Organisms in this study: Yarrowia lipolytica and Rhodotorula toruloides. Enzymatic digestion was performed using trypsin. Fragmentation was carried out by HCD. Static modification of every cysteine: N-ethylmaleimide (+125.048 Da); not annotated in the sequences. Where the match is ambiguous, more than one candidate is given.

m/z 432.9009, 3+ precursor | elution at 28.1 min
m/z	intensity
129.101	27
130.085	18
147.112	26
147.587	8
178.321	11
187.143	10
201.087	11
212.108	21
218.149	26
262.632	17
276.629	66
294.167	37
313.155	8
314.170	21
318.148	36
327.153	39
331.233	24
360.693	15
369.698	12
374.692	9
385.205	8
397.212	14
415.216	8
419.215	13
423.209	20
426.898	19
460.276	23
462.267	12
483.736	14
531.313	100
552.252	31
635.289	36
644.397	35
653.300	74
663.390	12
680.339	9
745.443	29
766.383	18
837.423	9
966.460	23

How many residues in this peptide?
11 residues.

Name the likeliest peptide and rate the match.
RHEETIAELAK, probability 99%

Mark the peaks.
531.313 -> y(5) | 653.300 -> b(5) | 276.629 -> b(4)²⁺ | 327.153 -> b(5)²⁺ | 294.167 -> b(2) | 318.148 -> b(5)-H2O²⁺ | 635.289 -> b(5)-H2O | 644.397 -> y(6) | 552.252 -> b(4) | 745.443 -> y(7) | 129.101 -> y(1)-H2O | 147.112 -> y(1) | 218.149 -> y(2) | 331.233 -> y(3) | 460.276 -> y(4) | 966.460 -> b(8) | 212.108 -> b(3)²⁺ | 314.170 -> int IAE | 423.209 -> b(3) | 426.898 -> parent-H2O³⁺ | 130.085 -> y(1)-NH3 | 766.383 -> b(6) | 483.736 -> b(8)²⁺ | 419.215 -> b(7)²⁺ | 201.087 -> int AE | 837.423 -> b(7) | 374.692 -> b(6)-H2O²⁺ | 147.587 -> b(2)²⁺ | 415.216 -> int ETIA | 385.205 -> int AELA

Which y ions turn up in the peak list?
y1, y2, y3, y4, y5, y6 and y7.

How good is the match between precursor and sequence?
m/z (calc) = 432.9017; error = -1.9 ppm.